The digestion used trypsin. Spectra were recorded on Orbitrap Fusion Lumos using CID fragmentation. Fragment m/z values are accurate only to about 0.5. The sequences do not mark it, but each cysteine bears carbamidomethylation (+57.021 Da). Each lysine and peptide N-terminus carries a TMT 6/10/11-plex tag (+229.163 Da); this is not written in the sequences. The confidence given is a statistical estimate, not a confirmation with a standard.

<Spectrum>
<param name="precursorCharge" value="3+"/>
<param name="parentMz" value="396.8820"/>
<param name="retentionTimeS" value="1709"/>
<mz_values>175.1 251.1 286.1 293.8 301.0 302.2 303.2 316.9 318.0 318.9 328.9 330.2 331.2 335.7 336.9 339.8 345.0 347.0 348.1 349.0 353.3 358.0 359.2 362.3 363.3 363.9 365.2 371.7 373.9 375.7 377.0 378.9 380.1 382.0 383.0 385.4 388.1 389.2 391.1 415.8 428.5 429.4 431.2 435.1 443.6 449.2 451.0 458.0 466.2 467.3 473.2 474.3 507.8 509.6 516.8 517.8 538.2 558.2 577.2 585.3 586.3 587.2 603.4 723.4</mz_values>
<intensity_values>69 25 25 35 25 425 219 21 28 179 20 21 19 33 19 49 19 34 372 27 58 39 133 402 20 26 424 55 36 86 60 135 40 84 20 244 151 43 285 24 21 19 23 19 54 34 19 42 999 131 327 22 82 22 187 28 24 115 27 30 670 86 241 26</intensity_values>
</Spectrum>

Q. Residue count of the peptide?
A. Residue count: 7.

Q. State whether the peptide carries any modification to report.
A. No reportable modification.

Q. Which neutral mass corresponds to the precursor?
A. Applying (m/z − 1.00728) × 3 yields 1187.624 Da.

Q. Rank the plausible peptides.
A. ENIHYQR
Probability correct: 0.99

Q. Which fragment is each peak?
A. 175.1 is y1, 466.2 is y3, 302.2 is y4++, 415.8 is y6++, 359.2 is b1, 473.2 is b2, 586.3 is b3, 723.4 is b4, 362.3 is b4++, 507.8 is b6++, 286.1 is y2-NH3, 449.2 is y3-NH3, 391.1 is precursor-H2O+++, 467.3 is y3 M+1, 474.3 is b2 M+1, 587.2 is b3 M+1

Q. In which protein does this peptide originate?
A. Contactin-1 (CNTN1, Q12860), residues 552 to 558.